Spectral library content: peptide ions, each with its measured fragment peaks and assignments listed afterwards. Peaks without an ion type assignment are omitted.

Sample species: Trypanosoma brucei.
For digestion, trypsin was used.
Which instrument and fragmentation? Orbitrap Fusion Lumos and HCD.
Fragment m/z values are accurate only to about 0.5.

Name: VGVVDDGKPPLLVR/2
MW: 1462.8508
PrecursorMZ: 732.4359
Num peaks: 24
129.2 21 a2
157.1 10 b2
175.2 17 y1
256.2 30 b3
274.3 4 y2
327.3 8 a4
355.2 5 b4
387.3 8 y3
555.4 4 y10²⁺
597.5 9 y5
605.1 11 y11²⁺
677.5 7 y6-NH3
694.5 100 y6
695.5 30 y6+i
822.6 7 y7
879.7 28 y8
880.7 12 y8+i
994.7 16 y9
995.6 10 y9+i
1092.6 7 y10-NH3
1109.7 38 y10
1110.7 16 y10+i
1208.8 14 y11
1209.8 8 y11+i
Match probability: 0.99

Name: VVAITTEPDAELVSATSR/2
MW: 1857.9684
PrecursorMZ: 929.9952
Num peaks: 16
171.1 20 a2
175.1 30 y1
199.1 28 b2
262.2 20 y2
270.2 47 b3
383.2 13 b4
467.2 14 y9²⁺
521.2 16 y5
933.6 14 y9
1145.6 100 y11
1146.7 42 y11+i
1274.7 15 y12
1375.7 19 y13
1376.7 13 y13+i
1476.7 43 y14
1477.8 18 y14+i
Match probability: 0.99

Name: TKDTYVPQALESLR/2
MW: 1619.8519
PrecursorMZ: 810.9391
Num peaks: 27
136.1 14 imm(Y)
175.1 10 y1
212.2 5 b2-H2O
230.2 12 b2
327.2 7 b3-H2O
345.2 10 b3
375.2 8 y3
446.3 5 b4
581.4 5 a5
591.3 6 b5-H2O
609.3 7 b5
617.5 4 y5
680.4 5 a6
688.5 5 y6
690.4 5 b6-H2O
708.4 6 b6
896.6 5 y8-NH3
913.6 100 y8
914.6 34 y8+i
1012.7 21 y9
1013.7 9 y9+i
1175.7 14 y10
1176.7 8 y10+i
1276.8 11 y11
1277.8 9 y11+i
1391.8 24 y12
1392.8 16 y12+i
Match probability: 0.99

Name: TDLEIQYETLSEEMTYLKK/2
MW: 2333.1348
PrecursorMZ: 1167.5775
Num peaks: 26
217.1 21 b2
330.2 50 b3
431.2 30 a4
441.2 27 b4-H2O
459.2 100 b4
572.4 31 b5
783.6 21 y6
835.5 33 a7
912.5 25 y7
992.6 28 b8
1041.6 26 y8
1065.6 23 a9
1093.6 23 b9
1128.7 56 y9
1129.6 33 y9+i
1158.5 36 precursor-H2O²⁺
1241.7 26 y10
1342.8 54 y11
1343.9 26 y11+i
1471.8 64 y12
1472.8 26 y12+i
1634.9 75 y13
1635.9 42 y13+i
1745.9 30 y14-NH3
1763.0 62 y14
1763.9 34 y14+i
Match probability: 0.99